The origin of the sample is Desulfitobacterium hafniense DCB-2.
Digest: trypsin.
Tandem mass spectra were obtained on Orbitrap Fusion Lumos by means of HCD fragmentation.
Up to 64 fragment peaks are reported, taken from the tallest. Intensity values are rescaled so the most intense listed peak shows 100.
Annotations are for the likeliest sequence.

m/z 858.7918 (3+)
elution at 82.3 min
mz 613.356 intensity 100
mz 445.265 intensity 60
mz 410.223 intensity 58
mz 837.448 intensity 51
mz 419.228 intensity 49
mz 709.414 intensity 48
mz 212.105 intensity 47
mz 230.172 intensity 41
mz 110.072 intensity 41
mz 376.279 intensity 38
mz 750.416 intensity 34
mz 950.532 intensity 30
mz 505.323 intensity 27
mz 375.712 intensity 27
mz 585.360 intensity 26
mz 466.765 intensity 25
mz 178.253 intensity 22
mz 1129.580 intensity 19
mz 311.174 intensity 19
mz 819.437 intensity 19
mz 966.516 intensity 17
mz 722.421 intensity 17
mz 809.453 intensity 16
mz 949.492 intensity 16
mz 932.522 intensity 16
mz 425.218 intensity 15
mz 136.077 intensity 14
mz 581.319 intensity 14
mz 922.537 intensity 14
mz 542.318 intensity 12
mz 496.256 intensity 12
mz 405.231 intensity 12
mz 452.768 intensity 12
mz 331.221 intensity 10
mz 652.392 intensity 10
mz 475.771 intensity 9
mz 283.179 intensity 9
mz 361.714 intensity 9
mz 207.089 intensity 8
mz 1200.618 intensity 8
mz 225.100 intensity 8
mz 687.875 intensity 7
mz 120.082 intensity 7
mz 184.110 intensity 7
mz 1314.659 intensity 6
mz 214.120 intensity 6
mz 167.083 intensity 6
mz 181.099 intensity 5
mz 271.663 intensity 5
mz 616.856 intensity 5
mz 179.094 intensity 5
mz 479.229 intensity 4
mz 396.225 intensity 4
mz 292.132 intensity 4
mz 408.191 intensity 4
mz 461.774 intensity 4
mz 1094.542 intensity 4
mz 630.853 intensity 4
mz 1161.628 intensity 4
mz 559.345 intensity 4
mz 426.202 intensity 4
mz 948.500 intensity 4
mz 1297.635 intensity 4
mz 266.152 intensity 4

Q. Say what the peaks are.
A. 376.279 = y1 +K[TMT6plex], 505.323 = y2 +E, 652.392 = y3 +F, 709.414 = y4 +G, 966.516 = y6 +QE, 1129.580 = y7 +Y, 1200.618 = y8 +A, 1314.659 = y9 +N, 331.221 = b1 +[TMT6plex]-T, 445.265 = b2 +N, 542.318 = b3 +P, 613.356 = b4 +A, 750.416 = b5 +H, 375.712 = b5++, 837.448 = b6 +S, 419.228 = b6++, 950.532 = b7 +L, 475.771 = b7++, 1161.628 = b9 +PN, 581.319 = b9++, 630.853 = b10++ +V, 687.875 = b11++ +N, 948.500 = y6-H2O, 949.492 = y6-NH3, 1297.635 = y9-NH3, 819.437 = b6-H2O, 410.223 = b6-H2O++, 932.522 = b7-H2O, 466.765 = b7-H2O++, 585.360 = a4, 722.421 = a5, 809.453 = a6, 922.537 = a7, 184.110 = internal NP-CO, 207.089 = internal HS-H2O, 212.105 = internal NP, 214.120 = internal NV, 225.100 = internal HS, 292.132 = internal YQ, 311.174 = internal PNV, 425.218 = internal PNVN, 496.256 = internal PNVNA, 110.072 = immonium H, 120.082 = immonium F, 136.077 = immonium Y, 230.172 = intact tag

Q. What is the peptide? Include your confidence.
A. [TMT6plex]-TNPAHSLPNVNAYQEGFEK[TMT6plex]
Estimated probability: 0.99
Also possible: none close

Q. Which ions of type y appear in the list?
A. y1, y2, y3, y4, y6, y7, y8 and y9.